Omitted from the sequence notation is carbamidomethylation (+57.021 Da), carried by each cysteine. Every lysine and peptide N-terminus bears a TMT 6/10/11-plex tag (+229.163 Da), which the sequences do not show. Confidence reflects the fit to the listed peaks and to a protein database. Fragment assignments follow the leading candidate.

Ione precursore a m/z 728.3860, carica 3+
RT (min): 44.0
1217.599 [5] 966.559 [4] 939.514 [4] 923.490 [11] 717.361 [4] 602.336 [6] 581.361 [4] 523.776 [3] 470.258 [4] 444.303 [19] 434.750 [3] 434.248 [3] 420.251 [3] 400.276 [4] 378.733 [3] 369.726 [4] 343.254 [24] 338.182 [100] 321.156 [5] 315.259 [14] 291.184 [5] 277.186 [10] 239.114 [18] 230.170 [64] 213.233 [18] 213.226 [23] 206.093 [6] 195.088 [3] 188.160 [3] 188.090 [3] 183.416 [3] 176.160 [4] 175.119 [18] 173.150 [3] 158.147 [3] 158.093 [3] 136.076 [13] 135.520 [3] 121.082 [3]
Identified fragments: 175.119 is y1 +R | 338.182 is y2 +Y | 939.514 is y5 +EKD | 470.258 is y5^2 | 1217.599 is y7 +YD | 343.254 is b1 +I | 444.303 is b2 +T | 581.361 is b3 +H | 291.184 is b3^2 | 434.248 is b6^2 +TGQ | 966.559 is b7 +V | 923.490 is b12^2 | 158.093 is y1-NH3 | 321.156 is y2-NH3 | 315.259 is a1 | 239.114 is internal-TH | 602.336 is internal-DEK | 717.361 is internal-DEKD | 136.076 is Imm-Y | 230.170 is whole tag | 434.750 is b6^2 M+1
Ranked matches:
- ITHTGQVYDEKDYR (99%)
Modified residues: only the fixed ones
Monoisotopic mass: 2182.1424 Da
Mass error: -2.9 ppm
Backbone bonds with an ion: 8 of 13
Protein's organism: Mus musculus

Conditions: organism=Mus musculus. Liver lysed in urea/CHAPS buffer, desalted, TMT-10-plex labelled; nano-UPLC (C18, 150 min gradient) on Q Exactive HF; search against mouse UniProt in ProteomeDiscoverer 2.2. Conditions of this sample: material: liver. The digestion used trypsin. The data come from Q Exactive HF.